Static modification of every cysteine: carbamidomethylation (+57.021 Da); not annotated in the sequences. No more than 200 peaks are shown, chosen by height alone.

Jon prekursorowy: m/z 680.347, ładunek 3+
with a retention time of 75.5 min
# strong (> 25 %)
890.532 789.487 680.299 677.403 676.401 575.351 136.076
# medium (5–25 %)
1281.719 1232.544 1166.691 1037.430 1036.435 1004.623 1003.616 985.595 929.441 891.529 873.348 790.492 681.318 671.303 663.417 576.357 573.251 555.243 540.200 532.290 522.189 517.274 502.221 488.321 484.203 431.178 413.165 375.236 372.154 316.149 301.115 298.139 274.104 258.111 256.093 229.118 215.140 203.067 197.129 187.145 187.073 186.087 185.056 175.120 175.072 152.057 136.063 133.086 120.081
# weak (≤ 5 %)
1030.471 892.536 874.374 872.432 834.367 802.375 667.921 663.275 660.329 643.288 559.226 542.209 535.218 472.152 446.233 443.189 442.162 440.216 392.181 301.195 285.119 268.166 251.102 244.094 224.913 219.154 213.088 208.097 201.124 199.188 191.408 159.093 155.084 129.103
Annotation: 136.08 imm(Y), 175.07 a2, 175.12 y1, 185.06 b2-H2O, 186.09 GQ internal, 187.07 DA internal, 187.15 LT-CO internal, 197.13 LT-H2O internal, 201.12 SI internal, 203.07 b2, 215.14 LT internal, 229.12 ID internal, 244.09 QD internal, 258.11 DAA internal, 298.14 b3-H2O, 301.12 GQD internal, 316.15 b3, 372.15 AGQD internal, 375.24 y3, 392.18 DYL internal, 413.17 b4-H2O, 431.18 b4, 484.20 b5-H2O, 488.32 y4, 502.22 b5, 555.24 b6-H2O, 573.25 b6, 575.35 y5, 576.36 y5 isotope, 676.40 y6, 677.40 y6 isotope, 789.49 y7, 790.49 y7 isotope, 890.53 y8, 891.53 y8 isotope, 892.54 y8 2nd isotope, 985.60 y9-H2O, 1003.62 y9, 1004.62 y9 isotope, 1036.44 b10, 1037.43 b10 isotope, 1166.69 y10, 1232.54 b12-H2O, 1281.72 y11
Interpretation: DSIDAAGQDYLTITSLTVR (confidence 0.99)
Mods: none
Formula: C87H143N23O33
Monoisotopic mass: 2038.0219 Da
Matched intensity: 65%
Cleavages seen: 15 of 18
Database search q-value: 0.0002
Source protein: Glutaminase A (gtaA, Q2U4L7)
Position in protein: 337-355
Protein's organism: Aspergillus oryzae
Neutral mass: 2038.019 Da
Residues whose order the peaks leave open: D1-S2, G7-Q8, T17-V18

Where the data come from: The study's record names Lathyrus oleraceus and Aspergillus oryzae RIB40. Conditions of this sample: material: aqueous extract of colonized pea; time: 7 days; medium: whole yellow pea (solid-state fermentation). The enzyme used for digestion was trypsin. The experiment used Orbitrap Exploris 480 as its mass spectrometer.